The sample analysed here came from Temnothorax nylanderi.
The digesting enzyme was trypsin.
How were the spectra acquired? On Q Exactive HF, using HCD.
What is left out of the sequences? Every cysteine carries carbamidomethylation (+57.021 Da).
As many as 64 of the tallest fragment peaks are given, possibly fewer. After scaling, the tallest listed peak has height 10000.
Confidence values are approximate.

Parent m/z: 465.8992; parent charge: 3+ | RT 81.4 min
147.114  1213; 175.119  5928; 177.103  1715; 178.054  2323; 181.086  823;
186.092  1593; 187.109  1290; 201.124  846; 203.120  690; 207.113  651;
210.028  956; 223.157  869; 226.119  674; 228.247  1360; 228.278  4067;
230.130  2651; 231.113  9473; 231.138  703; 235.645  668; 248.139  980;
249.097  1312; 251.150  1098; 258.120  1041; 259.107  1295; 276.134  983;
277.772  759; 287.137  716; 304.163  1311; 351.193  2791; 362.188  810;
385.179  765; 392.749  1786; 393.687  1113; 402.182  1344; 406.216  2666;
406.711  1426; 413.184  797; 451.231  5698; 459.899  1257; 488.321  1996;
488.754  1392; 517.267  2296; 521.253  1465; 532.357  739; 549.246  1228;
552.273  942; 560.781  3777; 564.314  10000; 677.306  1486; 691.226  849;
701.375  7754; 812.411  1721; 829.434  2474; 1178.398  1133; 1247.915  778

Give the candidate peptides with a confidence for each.
QFSGFQHLFER (0.99)

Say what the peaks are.
564.314 = y4, 701.375 = y5, 175.119 = y1, 451.231 = y3, 560.781 = y9^2, 351.193 = y5^2, 406.216 = y6-H2O^2, 829.434 = y6, 517.267 = y8^2, 812.411 = y6-NH3, 677.306 = b6-H2O, 406.711 = y6-NH3^2, 488.754 = y7^2, 402.182 = b4-H2O, 304.163 = y2, 259.107 = b2-NH3, 459.899 = precursor-H2O^3, 549.246 = b5-H2O, 251.150 = HL internal, 258.120 = b2-H2O, 276.134 = b2, 248.139 = a2, 552.273 = y9-NH3^2, 223.157 = HL-CO internal, 287.137 = y2-NH3, 226.119 = y3^2